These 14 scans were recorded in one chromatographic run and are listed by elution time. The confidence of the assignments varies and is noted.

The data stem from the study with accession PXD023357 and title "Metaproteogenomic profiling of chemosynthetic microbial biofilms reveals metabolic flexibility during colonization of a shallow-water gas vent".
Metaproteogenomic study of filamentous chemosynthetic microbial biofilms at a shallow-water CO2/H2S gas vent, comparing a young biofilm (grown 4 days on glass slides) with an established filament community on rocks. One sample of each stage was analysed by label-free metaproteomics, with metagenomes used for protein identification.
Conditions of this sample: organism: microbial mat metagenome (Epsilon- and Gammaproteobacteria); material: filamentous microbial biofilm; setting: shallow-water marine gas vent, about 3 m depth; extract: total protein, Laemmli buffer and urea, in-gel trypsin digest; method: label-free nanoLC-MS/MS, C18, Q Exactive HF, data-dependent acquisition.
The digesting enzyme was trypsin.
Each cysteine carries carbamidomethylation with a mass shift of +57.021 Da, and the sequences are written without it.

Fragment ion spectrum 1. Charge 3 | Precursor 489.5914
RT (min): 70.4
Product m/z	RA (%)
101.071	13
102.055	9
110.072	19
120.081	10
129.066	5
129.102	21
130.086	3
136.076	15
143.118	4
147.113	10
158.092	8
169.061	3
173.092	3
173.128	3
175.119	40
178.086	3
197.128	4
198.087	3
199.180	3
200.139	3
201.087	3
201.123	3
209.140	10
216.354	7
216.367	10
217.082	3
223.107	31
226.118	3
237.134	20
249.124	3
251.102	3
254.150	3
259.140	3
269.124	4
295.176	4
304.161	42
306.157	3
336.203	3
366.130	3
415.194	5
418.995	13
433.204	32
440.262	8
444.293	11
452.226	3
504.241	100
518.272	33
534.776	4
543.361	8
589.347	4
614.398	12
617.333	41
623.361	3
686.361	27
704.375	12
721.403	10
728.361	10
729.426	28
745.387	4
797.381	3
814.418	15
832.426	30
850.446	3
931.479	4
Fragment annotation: -
Possible sequences: unidentified
Precursor neutral mass: 1465.752 Da

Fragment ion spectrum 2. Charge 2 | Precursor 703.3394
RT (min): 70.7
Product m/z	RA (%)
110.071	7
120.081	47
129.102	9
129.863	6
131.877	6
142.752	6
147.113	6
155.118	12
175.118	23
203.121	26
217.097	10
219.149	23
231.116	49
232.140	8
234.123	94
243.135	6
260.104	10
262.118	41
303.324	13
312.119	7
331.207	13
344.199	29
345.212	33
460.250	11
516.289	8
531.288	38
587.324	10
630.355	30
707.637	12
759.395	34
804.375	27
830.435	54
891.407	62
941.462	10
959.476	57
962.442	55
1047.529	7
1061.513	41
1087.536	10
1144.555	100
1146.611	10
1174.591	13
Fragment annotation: -
Possible sequences: no confident match
Precursor neutral mass: 1404.664 Da

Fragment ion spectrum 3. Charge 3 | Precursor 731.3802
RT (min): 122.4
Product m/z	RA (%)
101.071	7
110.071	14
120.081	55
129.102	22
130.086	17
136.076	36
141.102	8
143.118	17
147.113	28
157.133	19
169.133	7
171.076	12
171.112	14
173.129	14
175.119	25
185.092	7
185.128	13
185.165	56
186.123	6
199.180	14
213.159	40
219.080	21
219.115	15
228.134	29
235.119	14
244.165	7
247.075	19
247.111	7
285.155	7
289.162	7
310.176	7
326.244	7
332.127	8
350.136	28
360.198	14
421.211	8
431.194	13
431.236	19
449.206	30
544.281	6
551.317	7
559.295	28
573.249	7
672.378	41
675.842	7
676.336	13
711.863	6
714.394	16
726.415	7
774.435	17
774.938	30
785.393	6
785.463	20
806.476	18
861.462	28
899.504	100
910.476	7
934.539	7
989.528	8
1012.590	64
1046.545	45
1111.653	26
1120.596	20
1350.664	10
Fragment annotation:
- y_1 +K, 147.113
- y_7, 774.435
- y_8 +S, 861.462
- y_8²⁺, 431.236
- y_9 +Q, 989.528
- y_10 +G, 1046.545
- b_2 +VI, 213.159
- b_3 +L, 326.244
- y_1-H2O, 129.102
- y_1-NH3, 130.086
- a_2, 185.165
- internal VGQ, 285.155
- Imm-Q, 101.071
- Imm-F, 120.081
Possible sequences:
  VILATDGDFNVGQSSQEALVK with an M+1 precursor	90%
Molecular formula: C95H155N25O34; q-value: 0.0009; Precursor neutral mass: 2191.119 Da (M+1 peak); Stretches of unproven order: V1-I2, A4-V11, S15-V20

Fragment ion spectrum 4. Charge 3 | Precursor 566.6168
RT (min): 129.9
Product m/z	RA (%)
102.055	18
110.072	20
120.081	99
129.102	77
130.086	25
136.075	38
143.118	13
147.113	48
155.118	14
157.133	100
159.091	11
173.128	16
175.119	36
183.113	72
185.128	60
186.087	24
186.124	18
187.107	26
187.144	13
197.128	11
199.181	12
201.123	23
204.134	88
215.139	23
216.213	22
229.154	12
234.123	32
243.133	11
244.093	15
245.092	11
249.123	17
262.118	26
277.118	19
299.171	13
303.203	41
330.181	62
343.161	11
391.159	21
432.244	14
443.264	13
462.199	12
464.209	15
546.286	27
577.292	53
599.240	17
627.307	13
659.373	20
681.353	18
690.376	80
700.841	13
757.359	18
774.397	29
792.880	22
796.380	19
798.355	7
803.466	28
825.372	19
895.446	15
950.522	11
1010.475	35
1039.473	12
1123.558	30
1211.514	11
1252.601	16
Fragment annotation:
- y_1 +K, 147.113
- y_2 +G, 204.134
- y_3 +V, 303.203
- y_4 +E, 432.244
- y_5 +N, 546.286
- y_6 +I, 659.373
- y_7 +D, 774.397
- y_9 +D(+21.98)V, 1010.475
- y_10 +I, 1123.558
- y_11 +E, 1252.601
- y_13²⁺ +NF, 757.359
- y_14²⁺ +A, 792.880
- b_2 +IA, 185.128
- b_3 +N, 299.171
- b_7, 825.372
- b_9 +VD, 1039.473
- y_1-H2O, 129.102
- y_1-NH3, 130.086
- y_2-H2O, 186.124
- y_2-NH3, 187.107
- a_2, 157.133
- internal AN, 186.087
- internal EI-CO, 215.139
- internal NF-CO, 234.123
- internal EI, 243.133
- internal NE, 244.093
- internal FE-CO, 249.123
- internal NF, 262.118
- internal FE, 277.118
- internal DIN, 343.161
- internal NFE, 391.159
- internal ANFE, 462.199
- Imm-E, 102.055
- Imm-F, 120.081
Possible sequences:
  IANFEIDVDINEVGK and a sodium ion in place of a proton (+21.982 Da), position not fixed by the fragments	90%
Precursor neutral mass: 1696.829 Da

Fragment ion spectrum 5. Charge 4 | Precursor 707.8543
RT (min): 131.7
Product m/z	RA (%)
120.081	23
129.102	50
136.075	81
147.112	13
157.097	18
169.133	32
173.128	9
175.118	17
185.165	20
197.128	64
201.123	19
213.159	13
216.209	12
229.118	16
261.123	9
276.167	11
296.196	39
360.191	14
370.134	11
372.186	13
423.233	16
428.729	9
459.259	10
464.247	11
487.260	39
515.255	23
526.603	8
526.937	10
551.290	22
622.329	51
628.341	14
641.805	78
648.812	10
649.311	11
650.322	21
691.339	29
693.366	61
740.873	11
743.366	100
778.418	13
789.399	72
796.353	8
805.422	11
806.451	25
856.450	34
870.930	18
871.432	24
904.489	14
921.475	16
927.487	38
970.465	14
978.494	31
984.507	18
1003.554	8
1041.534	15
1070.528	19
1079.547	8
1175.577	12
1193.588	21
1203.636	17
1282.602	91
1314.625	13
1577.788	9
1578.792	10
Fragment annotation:
- y_1 +R, 175.118
- y_5, 487.260
- y_6 +Y, 650.322
- y_7 +K, 778.418
- y_9 +YE, 1070.528
- y_11 +PD, 1282.602
- y_11²⁺, 641.805
- y_12²⁺ +V, 691.339
- y_13²⁺ +V, 740.873
- y_14 +P, 1577.788
- y_14²⁺, 789.399
- y_14³⁺, 526.603
- y_15²⁺ +Y, 870.930
- y_22²⁺, 1193.588
- b_2 +GV, 157.097
- b_11-H2O, 970.465
- a_2, 129.102
- internal PVV, 296.196
- internal VYP, 360.191
- internal VYPV, 459.259
- internal PDYEKY, 796.353
- Imm-Y, 136.075
- y_14³⁺+i, 526.937
- y_15²⁺+i, 871.432
- y_14+i, 1578.792
Possible sequences:
  GVLN(+0.98)GTAAAMTVYPVVPDYEKYPGTGR with an M+1 precursor	90%
Molecular formula: C127H195N31O40S; Precursor neutral mass: 2827.388 Da (M+1 peak); Stretches of unproven order: G1-V2, L3-G5, T6-V12, P17-D18, Y19-E20, P23-G26

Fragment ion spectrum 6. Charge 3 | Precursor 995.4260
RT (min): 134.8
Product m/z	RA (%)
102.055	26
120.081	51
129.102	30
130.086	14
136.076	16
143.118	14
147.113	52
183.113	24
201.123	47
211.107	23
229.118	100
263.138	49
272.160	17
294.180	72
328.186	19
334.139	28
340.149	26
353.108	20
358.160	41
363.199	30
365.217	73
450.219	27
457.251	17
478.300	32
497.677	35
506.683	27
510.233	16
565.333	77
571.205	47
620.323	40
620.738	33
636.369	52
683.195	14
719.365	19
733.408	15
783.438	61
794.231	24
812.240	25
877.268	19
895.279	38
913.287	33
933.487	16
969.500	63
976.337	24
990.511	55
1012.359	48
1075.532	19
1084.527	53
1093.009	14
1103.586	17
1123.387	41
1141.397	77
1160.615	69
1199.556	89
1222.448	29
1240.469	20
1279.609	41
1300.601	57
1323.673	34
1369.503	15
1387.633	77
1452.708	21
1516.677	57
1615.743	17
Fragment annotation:
- y_1 +K, 147.113
- y_2 +F, 294.180
- y_3 +A, 365.217
- y_3²⁺, 183.113
- y_4 +L, 478.300
- y_5 +S, 565.333
- y_6 +A, 636.369
- y_7 +F, 783.438
- y_9 +GE, 969.500
- y_10 +D, 1084.527
- y_11 +D, 1199.556
- y_12 +T, 1300.601
- y_13 +S, 1387.633
- y_14 +E, 1516.677
- y_15 +V, 1615.743
- y_1-H2O, 129.102
- y_1-NH3, 130.086
- internal ASL, 272.160
- internal GEF, 334.139
- Imm-E, 102.055
- Imm-F, 120.081
Possible sequences:
  GTMMDDEEQEVTVESTDDGEFASLAFK with an M+3 precursor	99%
Molecular formula: C124H189N29O52S2; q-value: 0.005; Precursor neutral mass: 2983.256 Da (M+3 peak); Stretches of unproven order: G1-T12, G19-E20

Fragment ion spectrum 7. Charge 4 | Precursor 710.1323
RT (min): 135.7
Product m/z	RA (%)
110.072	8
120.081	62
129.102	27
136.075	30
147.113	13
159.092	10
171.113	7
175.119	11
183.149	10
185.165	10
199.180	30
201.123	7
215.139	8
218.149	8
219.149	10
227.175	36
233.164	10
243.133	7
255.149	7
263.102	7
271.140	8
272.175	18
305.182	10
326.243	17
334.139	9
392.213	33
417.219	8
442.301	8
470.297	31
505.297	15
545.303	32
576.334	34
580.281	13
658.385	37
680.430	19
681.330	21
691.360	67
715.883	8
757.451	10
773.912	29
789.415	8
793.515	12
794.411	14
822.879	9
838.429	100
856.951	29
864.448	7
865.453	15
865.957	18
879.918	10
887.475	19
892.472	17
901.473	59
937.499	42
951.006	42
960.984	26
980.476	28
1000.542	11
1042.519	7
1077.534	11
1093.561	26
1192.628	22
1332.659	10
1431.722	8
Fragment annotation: -
Possible sequences: no confident match
Precursor neutral mass: 2836.500 Da

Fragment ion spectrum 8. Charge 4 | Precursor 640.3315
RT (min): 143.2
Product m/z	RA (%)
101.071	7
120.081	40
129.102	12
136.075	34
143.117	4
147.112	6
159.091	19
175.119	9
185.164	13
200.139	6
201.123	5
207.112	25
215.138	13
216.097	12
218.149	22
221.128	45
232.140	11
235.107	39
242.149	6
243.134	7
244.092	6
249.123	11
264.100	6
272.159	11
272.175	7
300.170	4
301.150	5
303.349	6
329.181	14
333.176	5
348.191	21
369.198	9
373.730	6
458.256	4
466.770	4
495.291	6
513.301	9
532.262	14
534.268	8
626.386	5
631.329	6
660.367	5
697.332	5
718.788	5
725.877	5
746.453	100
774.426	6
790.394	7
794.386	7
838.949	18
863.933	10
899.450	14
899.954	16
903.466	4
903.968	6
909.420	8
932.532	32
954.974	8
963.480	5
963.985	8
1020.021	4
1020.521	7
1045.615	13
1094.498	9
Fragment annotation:
- y_1 +K, 147.112
- y_3 +GT(+27.99), 333.176
- y_12²⁺, 725.877
- y_13²⁺ +E, 790.394
- y_14²⁺ +F, 863.933
- y_15²⁺ +A, 899.450
- y_16²⁺ +Q, 963.480
- y_17²⁺ +I, 1020.021
- b_2 +TF, 249.123
- y_1-H2O, 129.102
- y_16-NH3²⁺, 954.974
- a_2, 221.128
- internal TGI, 272.159
- Imm-Q, 101.071
- Imm-F, 120.081
- Imm-Y, 136.075
- y_15²⁺+i, 899.954
- y_16²⁺+i, 963.985
- y_17²⁺+i, 1020.521
Possible sequences:
  TFTGIIQAFENYQDKLKEVGT(+27.99)K	35%
Precursor neutral mass: 2557.297 Da

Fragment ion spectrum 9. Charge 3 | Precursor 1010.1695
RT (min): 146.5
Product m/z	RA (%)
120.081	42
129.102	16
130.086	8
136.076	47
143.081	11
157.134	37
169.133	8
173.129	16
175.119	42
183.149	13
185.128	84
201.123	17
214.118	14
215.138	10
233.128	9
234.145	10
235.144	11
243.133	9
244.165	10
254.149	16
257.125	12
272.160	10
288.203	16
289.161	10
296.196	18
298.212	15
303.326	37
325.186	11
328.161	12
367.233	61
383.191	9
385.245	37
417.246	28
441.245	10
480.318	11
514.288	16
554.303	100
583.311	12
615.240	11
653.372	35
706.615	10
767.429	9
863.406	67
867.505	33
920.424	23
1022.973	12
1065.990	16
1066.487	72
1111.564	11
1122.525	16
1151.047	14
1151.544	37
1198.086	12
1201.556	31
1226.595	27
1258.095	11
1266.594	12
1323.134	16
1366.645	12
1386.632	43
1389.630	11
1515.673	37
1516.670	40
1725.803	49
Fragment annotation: -
Possible sequences: unidentified
Precursor neutral mass: 3027.487 Da

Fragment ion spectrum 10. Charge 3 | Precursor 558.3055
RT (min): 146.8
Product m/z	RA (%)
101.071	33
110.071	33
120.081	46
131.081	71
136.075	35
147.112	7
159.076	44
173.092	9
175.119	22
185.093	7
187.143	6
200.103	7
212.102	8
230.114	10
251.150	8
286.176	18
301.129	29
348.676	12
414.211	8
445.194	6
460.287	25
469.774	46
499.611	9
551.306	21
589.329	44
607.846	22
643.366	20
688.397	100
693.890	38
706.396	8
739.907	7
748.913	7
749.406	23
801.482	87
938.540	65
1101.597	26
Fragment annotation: -
Possible sequences: none found
Precursor neutral mass: 1671.895 Da

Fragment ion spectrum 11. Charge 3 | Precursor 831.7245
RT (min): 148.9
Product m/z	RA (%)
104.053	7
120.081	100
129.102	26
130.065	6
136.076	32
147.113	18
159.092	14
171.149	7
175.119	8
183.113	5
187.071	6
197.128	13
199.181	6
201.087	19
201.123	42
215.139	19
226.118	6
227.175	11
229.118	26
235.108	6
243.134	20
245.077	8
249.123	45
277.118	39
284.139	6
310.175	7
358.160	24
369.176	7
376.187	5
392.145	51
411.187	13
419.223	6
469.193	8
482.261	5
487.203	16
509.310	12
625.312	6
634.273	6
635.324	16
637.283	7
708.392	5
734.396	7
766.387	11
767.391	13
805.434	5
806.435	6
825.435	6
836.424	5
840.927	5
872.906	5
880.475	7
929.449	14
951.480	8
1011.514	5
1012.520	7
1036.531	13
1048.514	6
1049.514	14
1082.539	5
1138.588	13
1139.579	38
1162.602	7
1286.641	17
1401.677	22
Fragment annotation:
- y_1 +K, 147.113
- y_4 +SFK, 509.310
- y_6 +EE, 767.391
- y_7 +L, 880.475
- y_8 +M, 1011.514
- y_10 +GA, 1139.579
- y_11 +F, 1286.641
- y_12 +D, 1401.677
- y_15²⁺ +EDV, 872.906
- y_16²⁺ +I, 929.449
- b_2 +FE, 277.118
- b_3 +D, 392.145
- b_5 +IE, 634.273
- y_1-H2O, 129.102
- a_2, 249.123
- internal DI-CO, 201.123
- internal IE-CO, 215.139
- internal DI, 229.118
- internal SF, 235.108
- internal IE, 243.134
- internal ED, 245.077
- internal EDI, 358.160
- internal EDIE, 487.203
- Imm-M, 104.053
- Imm-F, 120.081
- y_8+i, 1012.520
Possible sequences:
  FEDIEIEDVDFGAMLEESFKK with an M+2 precursor	99%
Molecular formula: C112H167N23O39S; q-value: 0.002; Precursor neutral mass: 2492.152 Da (M+2 peak); Stretches of unproven order: F1-E2, I4-E5, E7-V9, G12-A13, S18-K20

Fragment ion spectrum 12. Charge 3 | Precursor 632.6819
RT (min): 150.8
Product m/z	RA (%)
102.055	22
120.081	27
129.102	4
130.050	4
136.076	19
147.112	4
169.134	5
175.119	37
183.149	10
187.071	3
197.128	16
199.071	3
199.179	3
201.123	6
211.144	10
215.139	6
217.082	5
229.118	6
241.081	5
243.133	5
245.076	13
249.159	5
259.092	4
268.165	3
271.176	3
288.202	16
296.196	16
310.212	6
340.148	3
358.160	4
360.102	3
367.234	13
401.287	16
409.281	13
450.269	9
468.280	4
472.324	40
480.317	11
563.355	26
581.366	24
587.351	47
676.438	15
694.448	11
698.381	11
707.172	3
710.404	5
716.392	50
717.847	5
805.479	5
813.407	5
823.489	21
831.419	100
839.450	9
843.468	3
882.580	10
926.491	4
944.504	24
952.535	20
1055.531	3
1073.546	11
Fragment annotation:
- y_2 +VR(+14.02), 288.202
- y_3 +L, 401.287
- y_4 +A, 472.324
- y_5 +D, 587.351
- y_6 +E, 716.392
- y_7 +D, 831.419
- y_8 +L, 944.504
- y_9 +E, 1073.546
- b_2 +LP, 211.144
- b_3 +V, 310.212
- b_4 +V, 409.281
- b_5 +A, 480.317
- b_6 +T, 581.366
- b_7 +L, 694.448
- b_8 +E, 823.489
- b_9 +E, 952.535
- y_2-NH3, 271.176
- y_6-H2O, 698.381
- y_7-H2O, 813.407
- y_8-H2O, 926.491
- y_9-H2O, 1055.531
- b_6-H2O, 563.355
- b_7-H2O, 676.438
- b_8-H2O, 805.479
- a_2, 183.149
- internal PV-CO, 169.134
- internal DA, 187.071
- internal PV, 197.128
- internal LD-CO, 201.123
- internal TL, 215.139
- internal DE-CO, 217.082
- internal LD, 229.118
- internal EE-H2O, 241.081
- internal LE, 243.133
- internal DE, 245.076
- internal EE, 259.092
- internal PVV, 296.196
- internal ELD-H2O, 340.148
- internal ELD, 358.160
- internal DED, 360.102
- internal PVVA, 367.234
- internal PVVAT, 468.280
- Imm-E, 102.055
Possible sequences:
  LPVVATLEELDEDALVR(+14.02)	45%
Precursor neutral mass: 1895.024 Da

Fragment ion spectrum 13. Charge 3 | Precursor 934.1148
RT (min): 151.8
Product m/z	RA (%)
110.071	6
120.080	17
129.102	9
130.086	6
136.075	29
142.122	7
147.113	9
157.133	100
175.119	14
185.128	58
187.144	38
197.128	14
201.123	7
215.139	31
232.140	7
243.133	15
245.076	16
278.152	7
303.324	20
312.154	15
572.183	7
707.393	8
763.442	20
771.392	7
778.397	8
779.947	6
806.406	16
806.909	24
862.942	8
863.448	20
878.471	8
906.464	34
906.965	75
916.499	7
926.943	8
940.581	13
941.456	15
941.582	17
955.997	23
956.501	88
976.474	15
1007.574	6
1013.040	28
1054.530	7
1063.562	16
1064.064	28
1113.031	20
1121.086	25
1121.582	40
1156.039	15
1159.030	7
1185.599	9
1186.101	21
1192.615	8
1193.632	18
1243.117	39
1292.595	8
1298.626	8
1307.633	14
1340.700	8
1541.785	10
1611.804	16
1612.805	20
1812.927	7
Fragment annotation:
- y_1 +K, 147.113
- y_2 +M, 278.152
- y_6, 778.397
- y_7 +Y, 941.456
- y_8 +L, 1054.530
- y_22²⁺, 1292.595
- b_2 +LT, 215.139
- y_1-H2O, 129.102
- y_1-NH3, 130.086
- b_2-H2O, 197.128
- a_2, 187.144
- Imm-H, 110.071
- Imm-Y, 136.075
Possible sequences:
  LTSSPSCIVLSEHDM(+15.99)ALYMQQLMK with an M+2 precursor	85%
Molecular formula: C119H196N30O39S4; Precursor neutral mass: 2799.323 Da (M+2 peak); Stretches of unproven order: L1-T2, S3-A16, M19-L22

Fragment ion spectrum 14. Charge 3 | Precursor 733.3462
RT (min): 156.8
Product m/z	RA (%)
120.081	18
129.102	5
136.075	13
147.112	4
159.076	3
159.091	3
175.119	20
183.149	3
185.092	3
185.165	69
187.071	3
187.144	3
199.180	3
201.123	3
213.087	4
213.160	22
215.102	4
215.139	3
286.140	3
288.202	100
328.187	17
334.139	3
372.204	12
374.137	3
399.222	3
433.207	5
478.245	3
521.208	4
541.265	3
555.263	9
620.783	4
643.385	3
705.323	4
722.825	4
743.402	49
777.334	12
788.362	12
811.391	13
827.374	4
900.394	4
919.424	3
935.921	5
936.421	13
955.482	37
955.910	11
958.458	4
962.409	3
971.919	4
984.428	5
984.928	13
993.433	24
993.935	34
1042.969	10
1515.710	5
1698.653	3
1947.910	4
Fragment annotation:
- y_1 +R, 175.119
- y_2 +L, 288.202
- y_7, 811.391
- y_8 +F, 958.458
- y_13²⁺, 777.334
- y_15²⁺ +FV, 900.394
- y_16²⁺ +A, 935.921
- y_17²⁺ +D, 993.433
- y_18²⁺ +V, 1042.969
- b_2 +IV, 213.160
- b_3 +D, 328.187
- b_4 +A, 399.222
- y_17-H2O²⁺, 984.428
- y_17-NH3²⁺, 984.928
- a_2, 185.165
- internal DA-CO, 159.076
- internal DA, 187.071
- internal LS, 201.123
- internal VD, 215.102
- internal VDA, 286.140
- internal DAF, 334.139
- internal VDAF, 433.207
- Imm-F, 120.081
- Imm-Y, 136.075
- y_17²⁺+i, 993.935
Possible sequences:
  IVDAFVPLSEMFGYSTDLR and a potassium ion in place of a proton (+37.956 Da), position not fixed by the fragments	90%
Precursor neutral mass: 2197.017 Da